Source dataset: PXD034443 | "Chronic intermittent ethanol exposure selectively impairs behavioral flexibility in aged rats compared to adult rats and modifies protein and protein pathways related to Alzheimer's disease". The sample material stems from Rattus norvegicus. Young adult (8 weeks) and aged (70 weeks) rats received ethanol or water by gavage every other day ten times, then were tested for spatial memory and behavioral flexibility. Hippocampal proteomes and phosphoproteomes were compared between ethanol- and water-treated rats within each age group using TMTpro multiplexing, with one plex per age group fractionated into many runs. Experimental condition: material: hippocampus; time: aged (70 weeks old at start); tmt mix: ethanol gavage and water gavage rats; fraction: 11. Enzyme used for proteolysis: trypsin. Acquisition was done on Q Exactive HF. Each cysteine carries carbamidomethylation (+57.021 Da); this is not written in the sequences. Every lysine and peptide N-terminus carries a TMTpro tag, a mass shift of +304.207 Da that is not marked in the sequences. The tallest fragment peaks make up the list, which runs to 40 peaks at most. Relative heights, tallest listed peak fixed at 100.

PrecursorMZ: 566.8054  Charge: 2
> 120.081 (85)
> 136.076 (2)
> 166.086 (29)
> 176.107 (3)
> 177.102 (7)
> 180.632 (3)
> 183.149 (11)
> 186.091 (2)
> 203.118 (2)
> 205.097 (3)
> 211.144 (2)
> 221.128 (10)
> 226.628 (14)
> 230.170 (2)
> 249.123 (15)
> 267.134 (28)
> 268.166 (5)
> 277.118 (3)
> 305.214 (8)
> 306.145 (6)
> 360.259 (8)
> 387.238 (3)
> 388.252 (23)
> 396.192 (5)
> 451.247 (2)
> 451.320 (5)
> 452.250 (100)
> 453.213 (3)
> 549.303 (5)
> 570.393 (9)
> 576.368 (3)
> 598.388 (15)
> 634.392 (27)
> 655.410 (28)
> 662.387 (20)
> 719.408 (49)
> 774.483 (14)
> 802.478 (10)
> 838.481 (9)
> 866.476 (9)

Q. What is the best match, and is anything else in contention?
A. M[Oxidation]PLGFTF
Certainty: 99%

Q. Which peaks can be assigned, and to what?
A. F immonium (120.081), y1+ (166.086), GF-CO internal (177.102), PL-CO internal (183.149), GF internal (205.097), PL internal (211.144), y2-H2O+ (249.123), y2+ (267.134), PLG internal (268.166), whole tag (305.214), GFT internal (306.145), y3-H2O+ (396.192), b1+ (452.250), y4-H2O+ (453.213), b2+ (549.303), b3-CH4SO+ (598.388), a3+ (634.392), b4-CH4SO+ (655.410), b3+ (662.387), b4+ (719.408), b5-CH4SO+ (802.478), a5+ (838.481), b5+ (866.476)

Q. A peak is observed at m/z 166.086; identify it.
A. Identity of m/z 166.086: y1+ - the last residue (F), charge 1+.

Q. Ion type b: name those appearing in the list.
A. b1, b2, b3, b4 and b5.

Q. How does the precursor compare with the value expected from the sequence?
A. Error in ppm: +0.3 (calculated m/z 566.8052).

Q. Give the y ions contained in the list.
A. y1 and y2.